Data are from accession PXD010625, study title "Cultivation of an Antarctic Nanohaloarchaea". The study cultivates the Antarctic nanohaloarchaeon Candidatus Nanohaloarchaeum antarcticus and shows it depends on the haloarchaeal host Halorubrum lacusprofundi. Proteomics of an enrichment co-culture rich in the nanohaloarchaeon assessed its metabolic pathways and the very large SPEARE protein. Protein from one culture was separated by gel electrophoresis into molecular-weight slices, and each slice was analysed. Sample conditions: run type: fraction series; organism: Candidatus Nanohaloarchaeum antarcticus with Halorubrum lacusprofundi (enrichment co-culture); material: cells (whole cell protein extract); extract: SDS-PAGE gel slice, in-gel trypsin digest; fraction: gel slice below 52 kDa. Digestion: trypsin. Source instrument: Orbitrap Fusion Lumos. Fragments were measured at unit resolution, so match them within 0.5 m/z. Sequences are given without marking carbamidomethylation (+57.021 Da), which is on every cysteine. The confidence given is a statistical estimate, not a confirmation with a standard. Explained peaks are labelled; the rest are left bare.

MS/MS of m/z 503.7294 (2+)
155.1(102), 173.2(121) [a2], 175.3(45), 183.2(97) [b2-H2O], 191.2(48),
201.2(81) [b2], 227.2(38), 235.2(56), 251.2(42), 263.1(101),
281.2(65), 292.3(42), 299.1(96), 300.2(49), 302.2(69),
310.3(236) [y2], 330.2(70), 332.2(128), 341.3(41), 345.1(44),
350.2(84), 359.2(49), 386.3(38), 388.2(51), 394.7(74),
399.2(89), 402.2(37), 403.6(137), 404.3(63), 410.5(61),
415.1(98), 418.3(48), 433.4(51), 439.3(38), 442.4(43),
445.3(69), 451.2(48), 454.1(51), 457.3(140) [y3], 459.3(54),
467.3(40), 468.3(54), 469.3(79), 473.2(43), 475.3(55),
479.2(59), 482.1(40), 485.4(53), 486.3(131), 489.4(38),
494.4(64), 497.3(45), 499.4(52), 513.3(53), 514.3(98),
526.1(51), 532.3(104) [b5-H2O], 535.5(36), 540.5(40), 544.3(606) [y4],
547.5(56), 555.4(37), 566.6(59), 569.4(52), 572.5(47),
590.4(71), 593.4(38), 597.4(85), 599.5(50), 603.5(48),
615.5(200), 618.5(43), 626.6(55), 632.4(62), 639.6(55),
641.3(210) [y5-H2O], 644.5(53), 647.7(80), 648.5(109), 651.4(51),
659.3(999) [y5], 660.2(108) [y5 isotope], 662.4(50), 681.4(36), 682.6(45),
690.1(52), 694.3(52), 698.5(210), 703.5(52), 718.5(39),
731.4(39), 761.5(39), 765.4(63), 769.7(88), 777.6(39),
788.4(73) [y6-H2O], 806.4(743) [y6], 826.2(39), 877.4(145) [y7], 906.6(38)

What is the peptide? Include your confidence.
EAFDSFYK
Match confidence: confident